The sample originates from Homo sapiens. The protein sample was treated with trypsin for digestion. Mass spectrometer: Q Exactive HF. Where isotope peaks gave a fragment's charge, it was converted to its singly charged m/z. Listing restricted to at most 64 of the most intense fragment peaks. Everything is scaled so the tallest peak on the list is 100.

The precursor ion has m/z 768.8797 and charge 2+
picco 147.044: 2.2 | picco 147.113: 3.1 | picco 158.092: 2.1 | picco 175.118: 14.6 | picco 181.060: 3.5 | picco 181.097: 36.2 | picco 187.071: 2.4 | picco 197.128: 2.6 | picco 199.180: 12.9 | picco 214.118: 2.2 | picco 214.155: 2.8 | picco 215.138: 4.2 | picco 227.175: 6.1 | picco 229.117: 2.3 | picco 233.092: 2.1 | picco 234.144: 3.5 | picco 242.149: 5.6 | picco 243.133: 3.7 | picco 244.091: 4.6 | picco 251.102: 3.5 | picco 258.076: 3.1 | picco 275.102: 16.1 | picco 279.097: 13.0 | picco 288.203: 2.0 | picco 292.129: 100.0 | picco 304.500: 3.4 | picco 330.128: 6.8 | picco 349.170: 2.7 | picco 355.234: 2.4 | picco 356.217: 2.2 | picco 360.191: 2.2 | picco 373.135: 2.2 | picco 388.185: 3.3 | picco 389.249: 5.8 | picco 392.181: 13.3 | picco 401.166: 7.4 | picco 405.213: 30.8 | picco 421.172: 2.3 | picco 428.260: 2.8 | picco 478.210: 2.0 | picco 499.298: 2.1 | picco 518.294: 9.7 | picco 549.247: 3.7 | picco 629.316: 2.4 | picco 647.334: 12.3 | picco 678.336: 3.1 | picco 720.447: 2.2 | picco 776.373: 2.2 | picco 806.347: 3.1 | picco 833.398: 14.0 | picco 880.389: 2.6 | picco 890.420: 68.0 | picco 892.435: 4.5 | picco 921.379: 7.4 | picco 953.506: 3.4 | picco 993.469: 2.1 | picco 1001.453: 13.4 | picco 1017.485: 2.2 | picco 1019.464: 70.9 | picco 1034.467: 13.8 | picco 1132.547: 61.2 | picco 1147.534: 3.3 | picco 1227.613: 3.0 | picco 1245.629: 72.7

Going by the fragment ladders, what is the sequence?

Converting the precursor at m/z 768.8797 (2+) to neutral mass gives 1535.745 Da.

y series | from C-terminus | start H2O + H+ (19.018):
y1 175.118: +156.100 = R
y2 288.203: +113.085 = L/I
y3 389.249: +101.046 = T
y? 776.373: +387.124 = an unread stretch
y? 833.398: +57.025 = G
y? 1132.547: +299.149 = perhaps L/I + W (order unknown)
y? 1245.629: +113.082 = L/I
Gap between the last y ion and the whole peptide (MH+): 291.12 = perhaps Q + Y (order unknown)

b series from the N-terminal end, starting value H+ (1.007):
b2 292.129: +291.122 = perhaps Q + Y (order unknown)
b3 405.213: +113.084 = L/I
b4 518.294: +113.081 = L/I
b5 647.334: +129.040 = E
b? 890.420: +243.086 = perhaps D + Q, or E + N, or G + W (order unknown)
b? 1019.464: +129.044 = E

The complement of y 833.398 lies 57.03 from b 647.334: G
The complement of y 776.373 lies 129.03 from b 890.420: E
The complement of y 389.249 lies 129.05 from b 1019.464: E

These steps get as far as <291.122>LLEGGEEETLR, leaving the gaps open. I and L are not distinguished.

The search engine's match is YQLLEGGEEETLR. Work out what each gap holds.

291.122 = YQ (calculated 291.122)
Peptide mass: 1535.747 Da (calculated).

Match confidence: 0.99
Fragment assignments:
175.118,y1
288.203,y2
389.249,y3
776.373,y6
833.398,y7
1132.547,y10
1245.629,y11
292.129,b2
405.213,b3
518.294,b4
647.334,b5
890.420,b8
1019.464,b9
158.092,y1-NH3
1227.613,y11-H2O
678.336,y12-H2O(2+)
275.102,b2-NH3
388.185,b3-NH3
1001.453,b9-H2O
187.071,internal-EG
197.128,internal-TL-H2O
199.180,internal-LL-CO
214.155,internal-QL-CO
215.138,internal-TL
227.175,internal-LL
242.149,internal-QL
243.133,internal-LE
244.091,internal-EGG
355.234,internal-QLL
356.217,internal-LLE
373.135,internal-EGGE